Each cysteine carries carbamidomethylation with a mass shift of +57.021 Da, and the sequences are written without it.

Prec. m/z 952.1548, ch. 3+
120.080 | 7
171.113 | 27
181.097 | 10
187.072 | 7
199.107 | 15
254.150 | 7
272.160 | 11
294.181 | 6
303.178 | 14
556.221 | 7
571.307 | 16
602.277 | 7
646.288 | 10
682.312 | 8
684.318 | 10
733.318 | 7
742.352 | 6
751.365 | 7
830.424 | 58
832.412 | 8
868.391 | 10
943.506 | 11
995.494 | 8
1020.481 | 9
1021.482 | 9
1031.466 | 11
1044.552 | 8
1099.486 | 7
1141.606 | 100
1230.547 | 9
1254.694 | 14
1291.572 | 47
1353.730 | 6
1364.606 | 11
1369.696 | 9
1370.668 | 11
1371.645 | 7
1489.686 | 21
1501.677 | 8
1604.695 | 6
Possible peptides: {"VATPVDWKN(+0.98)GDSVMVLPTIPEEEAKK": "75%"}
Observed mass: 2853.443 Da
Assignments: 171.113 -> b2; 181.097 -> int. TP-18; 199.107 -> int. TP; 254.150 -> b3-18; 272.160 -> b3; 556.221 -> int. PEEEA; 571.307 -> y10^2; 684.318 -> int. PEEEAK; 742.352 -> b14-18^2; 830.424 -> y7; 943.506 -> y8; 995.494 -> b9-17; 1044.552 -> y9; 1141.606 -> y10; 1254.694 -> y11; 1369.696 -> y25-17^2; 1370.668 -> b13; 1501.677 -> b14

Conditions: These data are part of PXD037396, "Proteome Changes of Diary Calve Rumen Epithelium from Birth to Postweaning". Source organism: Bos taurus. The protease here was trypsin. Instrument = Q Exactive HF; fragmentation = HCD.